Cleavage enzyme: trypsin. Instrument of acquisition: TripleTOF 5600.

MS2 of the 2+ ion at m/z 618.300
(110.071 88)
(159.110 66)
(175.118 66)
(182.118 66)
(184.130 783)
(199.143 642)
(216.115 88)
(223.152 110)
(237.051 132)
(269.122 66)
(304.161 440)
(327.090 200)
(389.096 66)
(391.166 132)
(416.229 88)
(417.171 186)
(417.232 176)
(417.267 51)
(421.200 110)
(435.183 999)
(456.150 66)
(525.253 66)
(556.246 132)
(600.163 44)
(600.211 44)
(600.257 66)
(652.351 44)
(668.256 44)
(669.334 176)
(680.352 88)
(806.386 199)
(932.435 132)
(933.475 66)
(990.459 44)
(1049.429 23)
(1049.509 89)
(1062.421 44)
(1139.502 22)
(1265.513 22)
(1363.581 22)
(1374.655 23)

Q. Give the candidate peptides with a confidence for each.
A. SVGWHIHDER - firm

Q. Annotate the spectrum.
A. 110.071 = Imm-H; 159.110 = a2; 175.118 = y1; 304.161 = y2; 525.253 = y8++; 556.246 = y4; 669.334 = y5; 680.352 = b6; 806.386 = y6; 932.435 = b8; 1049.509 = y8